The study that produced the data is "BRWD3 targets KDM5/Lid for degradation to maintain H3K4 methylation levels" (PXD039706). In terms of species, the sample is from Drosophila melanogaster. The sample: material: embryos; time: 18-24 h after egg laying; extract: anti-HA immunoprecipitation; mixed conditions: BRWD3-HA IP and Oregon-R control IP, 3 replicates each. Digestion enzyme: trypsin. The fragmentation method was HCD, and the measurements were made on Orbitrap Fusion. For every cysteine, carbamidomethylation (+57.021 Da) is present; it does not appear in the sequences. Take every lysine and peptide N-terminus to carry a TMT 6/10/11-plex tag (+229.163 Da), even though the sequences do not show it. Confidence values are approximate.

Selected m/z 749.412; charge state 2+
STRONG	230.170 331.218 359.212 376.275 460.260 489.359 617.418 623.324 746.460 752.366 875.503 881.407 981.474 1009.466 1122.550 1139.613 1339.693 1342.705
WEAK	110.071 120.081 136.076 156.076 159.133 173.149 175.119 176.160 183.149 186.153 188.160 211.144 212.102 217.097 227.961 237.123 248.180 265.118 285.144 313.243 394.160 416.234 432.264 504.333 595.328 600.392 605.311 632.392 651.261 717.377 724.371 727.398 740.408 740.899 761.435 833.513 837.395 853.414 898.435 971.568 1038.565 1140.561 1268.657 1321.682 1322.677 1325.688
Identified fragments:
  230.170 cleaved tag
  376.275 y1
  1009.466 b6
  359.212 b1
  881.407 b5
  752.366 b4
  331.218 a1
  489.359 y2
  460.260 b2
  1122.550 b7
  617.418 y3
  746.460 y4
  875.503 y5
  1139.613 y7
  623.324 b3
  981.474 a6
  1038.565 y6
  595.328 a3
  853.414 a5
  724.371 a4
  432.264 a2
  237.123 internal TY-CO
  600.392 y3-NH3
  136.076 imm(Y)
  740.899 p-NH3^2+
  265.118 internal TY
  605.311 b3-H2O
  740.408 p-H2O^2+
  394.160 internal TYE
Candidate peptides:
1. ETYEEQIK: confident, 99%
Mods: only the fixed ones
Chemical formula: C61[13C]8H110N12[15N]2O22
Calculated mass: 1496.8128 Da
Share of listed intensity explained: 68%
Bonds covered: 7 of 7
Order taken from the database: none